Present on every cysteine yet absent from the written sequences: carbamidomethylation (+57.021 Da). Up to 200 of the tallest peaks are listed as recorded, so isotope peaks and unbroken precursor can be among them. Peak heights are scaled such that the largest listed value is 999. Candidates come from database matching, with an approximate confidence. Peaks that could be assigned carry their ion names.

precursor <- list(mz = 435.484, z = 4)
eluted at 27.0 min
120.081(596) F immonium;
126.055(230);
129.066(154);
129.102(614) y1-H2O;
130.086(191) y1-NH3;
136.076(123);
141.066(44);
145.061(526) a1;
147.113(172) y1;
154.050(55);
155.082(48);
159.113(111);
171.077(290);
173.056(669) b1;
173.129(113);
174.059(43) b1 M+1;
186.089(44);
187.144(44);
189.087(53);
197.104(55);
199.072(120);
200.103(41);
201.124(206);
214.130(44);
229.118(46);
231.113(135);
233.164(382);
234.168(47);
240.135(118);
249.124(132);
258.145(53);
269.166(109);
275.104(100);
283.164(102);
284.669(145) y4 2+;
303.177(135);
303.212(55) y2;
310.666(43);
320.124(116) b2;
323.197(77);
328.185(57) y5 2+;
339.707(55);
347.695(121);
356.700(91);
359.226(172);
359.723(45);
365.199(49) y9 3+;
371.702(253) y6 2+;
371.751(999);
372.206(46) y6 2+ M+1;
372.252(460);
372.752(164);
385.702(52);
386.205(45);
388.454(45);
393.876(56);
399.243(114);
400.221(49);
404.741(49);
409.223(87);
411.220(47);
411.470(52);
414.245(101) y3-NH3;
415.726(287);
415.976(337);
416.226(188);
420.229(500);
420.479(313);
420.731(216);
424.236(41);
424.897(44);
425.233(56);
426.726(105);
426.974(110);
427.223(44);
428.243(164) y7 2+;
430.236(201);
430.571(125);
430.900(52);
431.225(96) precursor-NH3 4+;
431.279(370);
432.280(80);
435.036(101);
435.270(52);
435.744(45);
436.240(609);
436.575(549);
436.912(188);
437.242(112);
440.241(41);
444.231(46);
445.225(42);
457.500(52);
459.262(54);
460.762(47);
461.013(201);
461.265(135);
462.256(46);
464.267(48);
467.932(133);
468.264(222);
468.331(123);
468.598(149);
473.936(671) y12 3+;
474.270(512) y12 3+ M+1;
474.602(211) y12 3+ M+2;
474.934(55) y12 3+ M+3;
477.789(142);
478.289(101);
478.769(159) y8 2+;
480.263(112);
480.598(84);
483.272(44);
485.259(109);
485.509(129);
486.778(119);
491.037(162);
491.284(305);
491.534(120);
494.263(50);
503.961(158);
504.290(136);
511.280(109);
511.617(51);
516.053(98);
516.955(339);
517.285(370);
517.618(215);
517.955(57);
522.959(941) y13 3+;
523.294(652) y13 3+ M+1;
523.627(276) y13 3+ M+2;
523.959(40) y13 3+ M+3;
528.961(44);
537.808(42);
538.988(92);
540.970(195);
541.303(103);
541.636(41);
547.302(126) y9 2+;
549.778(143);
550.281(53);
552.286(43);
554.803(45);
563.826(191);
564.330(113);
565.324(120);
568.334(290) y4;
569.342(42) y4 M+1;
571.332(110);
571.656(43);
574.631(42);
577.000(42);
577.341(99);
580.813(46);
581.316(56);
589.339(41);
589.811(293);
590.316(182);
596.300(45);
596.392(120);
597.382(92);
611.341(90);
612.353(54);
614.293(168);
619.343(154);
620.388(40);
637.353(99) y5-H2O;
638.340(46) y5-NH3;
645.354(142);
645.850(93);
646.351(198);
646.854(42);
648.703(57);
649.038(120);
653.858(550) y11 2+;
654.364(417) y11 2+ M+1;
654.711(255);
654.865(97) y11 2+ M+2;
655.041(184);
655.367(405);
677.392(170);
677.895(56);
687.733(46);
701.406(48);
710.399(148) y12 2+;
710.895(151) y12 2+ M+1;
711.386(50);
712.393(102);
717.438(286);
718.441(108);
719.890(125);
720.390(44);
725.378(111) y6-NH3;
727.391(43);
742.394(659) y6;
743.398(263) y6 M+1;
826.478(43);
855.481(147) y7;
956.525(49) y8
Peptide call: [Carbamyl]-EFIGRHTLSSHQRK, probability 99%
Monoisotopic mass: 1737.9023 Da; Bonds covered: 11 of 13; Protein match: Zinc finger protein 445 (ZNF445, P59923); Location: 904-917; Neutral mass: 1737.907 Da; Order not fixed by the main ion series: G4-R5, H11-Q12

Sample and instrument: This sample is of Homo sapiens origin. Enzymatic digestion was performed using trypsin. Fragmentation = HCD.